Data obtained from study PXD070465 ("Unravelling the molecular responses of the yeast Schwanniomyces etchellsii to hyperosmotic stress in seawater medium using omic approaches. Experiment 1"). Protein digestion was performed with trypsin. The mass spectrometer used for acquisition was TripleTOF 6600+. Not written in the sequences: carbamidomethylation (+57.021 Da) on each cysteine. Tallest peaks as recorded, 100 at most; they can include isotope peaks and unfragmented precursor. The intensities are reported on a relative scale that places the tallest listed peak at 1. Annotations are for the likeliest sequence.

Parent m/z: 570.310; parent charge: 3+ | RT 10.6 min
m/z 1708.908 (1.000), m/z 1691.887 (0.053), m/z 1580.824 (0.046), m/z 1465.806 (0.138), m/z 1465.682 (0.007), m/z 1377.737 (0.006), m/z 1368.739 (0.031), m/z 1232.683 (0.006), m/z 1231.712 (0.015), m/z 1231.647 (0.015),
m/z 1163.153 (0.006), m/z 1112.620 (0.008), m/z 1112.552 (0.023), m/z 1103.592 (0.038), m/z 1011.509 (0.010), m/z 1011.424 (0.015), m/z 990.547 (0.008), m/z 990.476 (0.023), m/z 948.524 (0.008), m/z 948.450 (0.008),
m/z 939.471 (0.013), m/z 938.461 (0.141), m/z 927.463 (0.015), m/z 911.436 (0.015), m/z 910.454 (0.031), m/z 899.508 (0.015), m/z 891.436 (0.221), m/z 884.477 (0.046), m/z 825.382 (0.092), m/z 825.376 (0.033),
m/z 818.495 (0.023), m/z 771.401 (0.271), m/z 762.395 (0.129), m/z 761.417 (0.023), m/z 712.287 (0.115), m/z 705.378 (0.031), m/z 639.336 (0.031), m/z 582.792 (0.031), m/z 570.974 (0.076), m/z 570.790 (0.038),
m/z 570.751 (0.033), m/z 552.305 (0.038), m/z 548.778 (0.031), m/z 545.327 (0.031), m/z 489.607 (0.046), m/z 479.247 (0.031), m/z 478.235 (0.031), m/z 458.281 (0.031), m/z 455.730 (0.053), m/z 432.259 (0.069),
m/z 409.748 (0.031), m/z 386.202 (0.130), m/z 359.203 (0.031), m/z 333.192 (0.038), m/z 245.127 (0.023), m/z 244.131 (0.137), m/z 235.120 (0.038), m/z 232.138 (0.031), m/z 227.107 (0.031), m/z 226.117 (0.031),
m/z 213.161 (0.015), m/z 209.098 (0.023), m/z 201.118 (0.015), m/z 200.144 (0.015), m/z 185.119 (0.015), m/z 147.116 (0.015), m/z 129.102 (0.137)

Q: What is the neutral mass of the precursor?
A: Neutral mass: 1707.908 Da; formula: (m/z − 1.00728) × 3.

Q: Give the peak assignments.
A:
- b2-H2O, 226.117
- b2-NH3, 227.107
- y2, 232.138
- b2, 244.131
- y3, 333.192
- b7²⁺, 409.748
- y4, 432.259
- b4, 478.235
- y10²⁺, 552.305
- b10²⁺, 582.792
- b11²⁺, 639.336
- y6, 705.378
- y7, 762.395
- b7, 818.495
- y8, 891.436
- y10, 1103.592
- y12, 1368.739
- y13, 1465.806
- y14, 1580.824

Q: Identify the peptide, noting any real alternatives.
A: KDPHKLVEGCLVTGR (0.99)